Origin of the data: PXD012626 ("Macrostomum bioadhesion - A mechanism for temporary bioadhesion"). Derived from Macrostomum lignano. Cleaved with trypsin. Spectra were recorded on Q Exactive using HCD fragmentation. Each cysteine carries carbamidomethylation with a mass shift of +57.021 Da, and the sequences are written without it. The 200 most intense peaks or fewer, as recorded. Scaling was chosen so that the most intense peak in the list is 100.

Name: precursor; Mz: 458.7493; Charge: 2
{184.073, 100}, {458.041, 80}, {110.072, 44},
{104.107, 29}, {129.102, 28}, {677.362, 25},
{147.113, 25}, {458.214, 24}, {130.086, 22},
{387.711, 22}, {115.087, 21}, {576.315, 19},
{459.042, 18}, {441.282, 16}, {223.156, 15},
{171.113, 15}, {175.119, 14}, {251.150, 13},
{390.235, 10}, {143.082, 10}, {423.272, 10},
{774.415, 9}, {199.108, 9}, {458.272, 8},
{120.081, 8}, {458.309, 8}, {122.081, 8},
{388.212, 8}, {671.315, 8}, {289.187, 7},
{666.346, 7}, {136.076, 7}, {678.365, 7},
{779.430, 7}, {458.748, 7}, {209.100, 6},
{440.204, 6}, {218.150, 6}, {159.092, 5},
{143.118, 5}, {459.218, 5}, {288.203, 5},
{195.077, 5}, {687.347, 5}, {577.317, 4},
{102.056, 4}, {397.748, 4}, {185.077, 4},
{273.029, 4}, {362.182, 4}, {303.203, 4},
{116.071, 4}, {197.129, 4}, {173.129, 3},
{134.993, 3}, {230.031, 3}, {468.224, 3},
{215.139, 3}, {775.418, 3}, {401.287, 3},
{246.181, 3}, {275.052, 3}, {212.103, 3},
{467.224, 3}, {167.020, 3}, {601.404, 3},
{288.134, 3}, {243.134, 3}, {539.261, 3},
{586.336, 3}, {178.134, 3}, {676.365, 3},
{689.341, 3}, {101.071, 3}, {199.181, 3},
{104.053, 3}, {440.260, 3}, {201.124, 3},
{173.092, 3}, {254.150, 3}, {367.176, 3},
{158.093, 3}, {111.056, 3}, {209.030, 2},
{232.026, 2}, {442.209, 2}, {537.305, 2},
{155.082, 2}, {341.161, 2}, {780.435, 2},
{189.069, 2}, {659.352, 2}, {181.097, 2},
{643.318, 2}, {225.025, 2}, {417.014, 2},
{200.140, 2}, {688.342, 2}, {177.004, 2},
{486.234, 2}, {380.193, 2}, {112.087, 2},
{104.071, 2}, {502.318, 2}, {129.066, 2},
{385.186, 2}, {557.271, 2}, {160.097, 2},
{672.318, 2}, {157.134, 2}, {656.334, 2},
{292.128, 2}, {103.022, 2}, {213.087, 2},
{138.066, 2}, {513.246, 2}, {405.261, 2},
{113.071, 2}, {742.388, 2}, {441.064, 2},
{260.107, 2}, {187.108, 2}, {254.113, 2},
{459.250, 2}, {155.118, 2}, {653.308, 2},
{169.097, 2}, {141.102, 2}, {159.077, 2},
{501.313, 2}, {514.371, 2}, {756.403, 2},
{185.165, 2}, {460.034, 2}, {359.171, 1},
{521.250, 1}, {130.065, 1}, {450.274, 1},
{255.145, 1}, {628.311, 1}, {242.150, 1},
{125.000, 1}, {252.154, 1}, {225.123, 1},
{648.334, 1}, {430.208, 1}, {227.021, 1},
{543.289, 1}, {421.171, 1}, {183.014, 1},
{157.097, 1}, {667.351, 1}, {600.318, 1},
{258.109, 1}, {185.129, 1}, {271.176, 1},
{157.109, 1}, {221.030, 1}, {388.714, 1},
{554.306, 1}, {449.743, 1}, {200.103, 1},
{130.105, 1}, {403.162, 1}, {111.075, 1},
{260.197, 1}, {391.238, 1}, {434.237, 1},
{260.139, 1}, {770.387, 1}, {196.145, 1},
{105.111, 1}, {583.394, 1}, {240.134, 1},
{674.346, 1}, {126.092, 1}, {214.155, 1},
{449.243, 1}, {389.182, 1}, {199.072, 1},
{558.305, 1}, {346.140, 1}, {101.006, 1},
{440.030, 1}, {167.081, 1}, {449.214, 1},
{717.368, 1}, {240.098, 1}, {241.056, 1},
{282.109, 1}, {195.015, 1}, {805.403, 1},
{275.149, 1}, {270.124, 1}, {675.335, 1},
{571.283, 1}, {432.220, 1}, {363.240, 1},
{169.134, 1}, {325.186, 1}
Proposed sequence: HLESFGVK - fairly confident, 95%
Elemental formula: C42H65N11O12
Calculated mass: 915.4814 Da
Share of listed intensity explained: 23%
Backbone bonds with an ion: 7 of 7
Protein's organism: Macrostomum lignano
Neutral mass: 915.484 Da
Stretches of unproven order: none
Fragment assignments: 147.113 is y1 +K; 246.181 is y2 +V; 303.203 is y3 +G; 450.274 is y4 +F; 537.305 is y5 +S; 666.346 is y6 +E; 779.430 is y7 +L; 251.150 is b2 +HL; 380.193 is b3 +E; 467.224 is b4 +S; 671.315 is b6 +FG; 770.387 is b7 +V; 129.102 is y1-H2O; 130.086 is y1-NH3; 648.334 is y6-H2O; 362.182 is b3-H2O; 449.214 is b4-H2O; 653.308 is b6-H2O; 223.156 is a2; 643.318 is a6; 742.388 is a7; 449.743 is prec-H2O++; 458.748 is prec++; 292.128 is int. SFG; 421.171 is int. ESFG; 102.056 is imm E; 110.072 is imm H; 120.081 is imm F; 111.075 is imm H isotope; 130.105 is y1-H2O isotope; 252.154 is b2 isotope; 459.250 is prec++ isotope; 667.351 is y6 isotope; 672.318 is b6 isotope; 780.435 is y7 isotope
Likely co-fragmented peptide: AAPTWTAAK (2+, m/z 458.75): 143.082 is b2; 218.150 is y2; 240.134 is b3; 289.187 is y3; 390.235 is y4; 576.315 is y5; 628.311 is b6; 677.362 is y6; 774.415 is y7